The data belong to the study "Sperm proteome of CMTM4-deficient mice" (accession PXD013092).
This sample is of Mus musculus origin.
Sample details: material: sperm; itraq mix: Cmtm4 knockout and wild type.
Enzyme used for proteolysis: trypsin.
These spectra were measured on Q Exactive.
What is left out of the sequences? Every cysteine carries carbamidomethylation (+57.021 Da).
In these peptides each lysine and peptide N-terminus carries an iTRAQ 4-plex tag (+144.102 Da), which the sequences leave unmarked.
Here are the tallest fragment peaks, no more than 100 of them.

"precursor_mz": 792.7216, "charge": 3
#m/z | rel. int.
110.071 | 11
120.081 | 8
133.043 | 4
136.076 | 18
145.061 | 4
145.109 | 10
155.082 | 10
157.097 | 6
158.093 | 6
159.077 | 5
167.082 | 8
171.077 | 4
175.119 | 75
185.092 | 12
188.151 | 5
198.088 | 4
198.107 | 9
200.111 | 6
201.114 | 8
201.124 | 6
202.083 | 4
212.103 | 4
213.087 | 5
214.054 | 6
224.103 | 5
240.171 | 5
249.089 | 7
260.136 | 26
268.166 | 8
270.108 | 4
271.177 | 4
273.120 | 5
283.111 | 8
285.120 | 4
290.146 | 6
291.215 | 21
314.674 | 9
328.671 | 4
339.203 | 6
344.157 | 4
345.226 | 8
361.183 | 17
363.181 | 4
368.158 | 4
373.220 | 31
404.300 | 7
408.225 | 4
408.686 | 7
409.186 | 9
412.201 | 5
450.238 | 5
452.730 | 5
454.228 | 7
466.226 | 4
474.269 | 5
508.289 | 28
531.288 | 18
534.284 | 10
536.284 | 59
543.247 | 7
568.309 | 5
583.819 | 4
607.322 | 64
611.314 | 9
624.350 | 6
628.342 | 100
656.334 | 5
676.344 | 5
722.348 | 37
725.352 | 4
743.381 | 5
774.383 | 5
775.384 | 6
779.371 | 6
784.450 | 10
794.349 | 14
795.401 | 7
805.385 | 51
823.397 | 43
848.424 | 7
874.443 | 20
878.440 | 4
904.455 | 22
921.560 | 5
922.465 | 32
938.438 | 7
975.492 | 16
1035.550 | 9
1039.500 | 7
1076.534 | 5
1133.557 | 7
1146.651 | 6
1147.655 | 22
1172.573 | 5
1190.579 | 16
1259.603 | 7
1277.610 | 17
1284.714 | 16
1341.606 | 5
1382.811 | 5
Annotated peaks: y1 = 175.12 | y2 = 290.15 | y3 = 361.18 | y4 = 474.27 | y5 = 531.29 | y6 = 628.34 | y6(2+) = 314.67 | y8 = 938.44 | y13 = 1341.61 | b1 = 260.14 | b2 = 373.22 | b3 = 536.28 | b4 = 607.32 | b5 = 722.35 | b6 = 823.40 | b7 = 922.47 | b8 = 1035.55 | y1-NH3 = 158.09 | y2-NH3 = 273.12 | y3-NH3 = 344.16 | y6-NH3 = 611.31 | y7-NH3 = 774.38 | y8-CH4SO = 874.44 | y9-CH4SO = 975.49 | y10-CH4SO = 1076.53 | y11-CH4SO = 1133.56 | y12-CH4SO = 1190.58 | y13-CH4SO = 1277.61 | b6-H2O = 805.39 | b7-H2O = 904.46 | a2 = 345.23 | a3 = 508.29 | a6 = 795.40 | internal SG = 145.06 | internal PG = 155.08 | internal GT = 159.08 | internal TV = 201.12 | internal SGG = 202.08 | internal TM[Oxidation] = 249.09 | internal PGI = 268.17 | internal PGIA = 339.20 | internal PGIAD = 454.23 | immonium Y = 136.08 | cleaved tag = 145.11
Suggested sequence: DLYAN[Deamidated]TVLSGGTTM[Oxidation]YPGIADR (about even) or DLYAN[Deamidated]TVLSGGTTM[Oxidation]YPGLADR (about even)
Measured neutral mass: 2375.143 Da